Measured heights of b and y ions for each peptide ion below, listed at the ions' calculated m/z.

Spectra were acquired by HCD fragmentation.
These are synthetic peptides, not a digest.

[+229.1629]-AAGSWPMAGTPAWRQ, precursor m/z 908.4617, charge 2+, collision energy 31
147.076 <13> <y1>
301.207 <52> <b1>
303.178 <9> <y2>
372.244 <32> <b2>
429.266 <19> <b3>
516.298 <60> <b4>
557.777 <4> <y10^2>
657.347 <28> <y5>
702.377 <77> <b5>
799.430 <5> <b6>
815.416 <14> <y7>
835.427 <36> <b14^2>
886.453 <75> <y8>
930.471 <20> <b7>
1001.508 <17> <b8>
1058.529 <9> <b9>
1114.546 <100> <y10>
1159.577 <27> <b10>
1300.625 <17> <y11>
1387.658 <13> <y12>
1444.679 <18> <y13>
1515.716 <22> <y14>

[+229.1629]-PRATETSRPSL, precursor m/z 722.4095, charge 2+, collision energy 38
219.134 <8> <y2>
316.187 <38> <y3>
472.288 <4> <y4>
483.324 <10> <b2>
559.320 <4> <y5>
564.820 <100> <b8^2>
613.346 <6> <b9^2>
656.862 <22> <b10^2>
660.367 <23> <y6>
784.451 <20> <b5>
890.458 <3> <y8>
961.495 <10> <y9>
972.531 <8> <b7>

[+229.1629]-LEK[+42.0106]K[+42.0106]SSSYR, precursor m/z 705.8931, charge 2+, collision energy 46
175.119 <100> <y1>
338.182 <13> <y2>
343.254 <43> <b1>
425.214 <8> <y3>
472.297 <54> <b2>
512.246 <9> <y4>
599.278 <11> <y5>
642.402 <31> <b3>
769.384 <5> <y6>
812.508 <13> <b4>
899.540 <4> <b5>
939.489 <6> <y7>
1068.532 <4> <y8>